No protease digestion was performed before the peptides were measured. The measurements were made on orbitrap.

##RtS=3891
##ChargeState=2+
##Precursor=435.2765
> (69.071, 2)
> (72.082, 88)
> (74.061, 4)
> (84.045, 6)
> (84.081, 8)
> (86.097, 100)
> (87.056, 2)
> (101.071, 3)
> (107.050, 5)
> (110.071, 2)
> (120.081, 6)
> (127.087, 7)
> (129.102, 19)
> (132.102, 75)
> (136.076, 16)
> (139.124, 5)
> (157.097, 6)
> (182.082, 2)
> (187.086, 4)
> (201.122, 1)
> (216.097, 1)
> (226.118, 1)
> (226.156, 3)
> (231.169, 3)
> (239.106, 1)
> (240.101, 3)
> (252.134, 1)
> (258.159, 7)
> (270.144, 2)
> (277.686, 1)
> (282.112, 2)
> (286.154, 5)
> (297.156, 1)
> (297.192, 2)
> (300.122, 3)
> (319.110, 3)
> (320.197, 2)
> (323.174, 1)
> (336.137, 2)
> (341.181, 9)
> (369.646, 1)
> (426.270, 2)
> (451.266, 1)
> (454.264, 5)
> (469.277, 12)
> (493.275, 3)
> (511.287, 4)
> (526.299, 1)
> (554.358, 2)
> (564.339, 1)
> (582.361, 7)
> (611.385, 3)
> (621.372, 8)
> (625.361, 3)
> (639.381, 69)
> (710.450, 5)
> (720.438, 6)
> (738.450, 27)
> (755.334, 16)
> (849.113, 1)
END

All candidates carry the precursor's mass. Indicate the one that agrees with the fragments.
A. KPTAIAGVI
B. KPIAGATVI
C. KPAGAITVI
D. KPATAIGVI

Option D. Matched ions (b and y): 7 for A, 6 for B, 7 for C and 9 for D.

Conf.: 0.99
Fragment matches:
y1 +I	132.102
y2 +V	231.169
b2 +KP	226.156
b3 +A	297.192
b5 +TA	469.277
b6 +I	582.361
b7 +G	639.381
b7++	320.197
b8 +V	738.450
b5-H2O	451.266
b7-H2O	621.372
b8-H2O	720.438
a7	611.385
a8	710.450
precursor-H2O++	426.270
internal GV-CO	129.102
internal GV	157.097
internal PAT-H2O	252.134
internal PAT	270.144
internal PATA	341.181
internal PATAI	454.264
internal PATAIG	511.287
imm(V)	72.082
imm(T)	74.061
imm(K-NH3)	84.081
imm(L/I)	86.097